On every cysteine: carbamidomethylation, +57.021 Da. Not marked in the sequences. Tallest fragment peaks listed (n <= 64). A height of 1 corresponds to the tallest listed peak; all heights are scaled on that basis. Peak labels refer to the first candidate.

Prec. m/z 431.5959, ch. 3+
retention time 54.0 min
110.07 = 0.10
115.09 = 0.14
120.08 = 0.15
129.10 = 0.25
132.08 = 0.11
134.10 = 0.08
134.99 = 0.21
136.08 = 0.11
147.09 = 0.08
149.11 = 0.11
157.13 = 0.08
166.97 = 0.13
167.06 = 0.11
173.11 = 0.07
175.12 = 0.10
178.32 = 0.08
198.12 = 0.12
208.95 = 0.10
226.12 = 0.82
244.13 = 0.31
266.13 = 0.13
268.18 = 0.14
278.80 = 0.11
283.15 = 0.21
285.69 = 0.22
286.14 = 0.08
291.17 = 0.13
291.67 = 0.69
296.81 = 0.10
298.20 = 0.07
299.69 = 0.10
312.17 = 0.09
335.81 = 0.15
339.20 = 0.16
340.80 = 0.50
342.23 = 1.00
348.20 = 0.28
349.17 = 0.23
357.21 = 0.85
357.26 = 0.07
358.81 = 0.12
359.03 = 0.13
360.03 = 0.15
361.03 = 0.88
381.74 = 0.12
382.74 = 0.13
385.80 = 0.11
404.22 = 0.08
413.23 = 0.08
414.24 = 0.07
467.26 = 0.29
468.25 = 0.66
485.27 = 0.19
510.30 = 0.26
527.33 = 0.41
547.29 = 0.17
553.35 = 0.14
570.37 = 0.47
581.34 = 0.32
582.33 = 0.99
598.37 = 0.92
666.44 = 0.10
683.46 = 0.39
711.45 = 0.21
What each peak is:
244.13 y2
357.21 y3
485.27 y4
582.33 y5
291.67 y5 2+
527.33 b4
598.37 b5
299.69 b5 2+
711.45 b6
129.10 y1-H2O
226.12 y2-H2O
339.20 y3-H2O
467.26 y4-H2O
468.25 y4-NH3
283.15 y5-NH3 2+
268.18 b2-NH3
510.30 b4-NH3
581.34 b5-NH3
291.17 b5-NH3 2+
570.37 a5
683.46 a6
Leading candidate: KRIEAIPQID(-h2o)K
Match confidence: highly likely
PTMs: dehydration on D10
Calculated mass: 1291.7612 Da
Matched intensity: 55%
Protein: Glutathione S-transferase class-mu 26 kDa isozyme (P08515)
Measured neutral mass: 1291.766 Da

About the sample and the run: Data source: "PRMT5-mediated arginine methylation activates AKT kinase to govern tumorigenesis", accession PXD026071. This one is from Homo sapiens. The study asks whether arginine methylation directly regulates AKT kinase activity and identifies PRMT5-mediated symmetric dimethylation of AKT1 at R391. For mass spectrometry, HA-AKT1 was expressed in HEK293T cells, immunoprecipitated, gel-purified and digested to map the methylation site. Sample details: strain: HEK293T; material: cells; genotype: HA-AKT1 overexpression; time: 48 h post transfection; extract: HA immunoprecipitation, AKT1 gel band. The protein sample was treated with trypsin for digestion. Acquisition details: instrument Orbitrap Fusion Lumos, fragmentation HCD.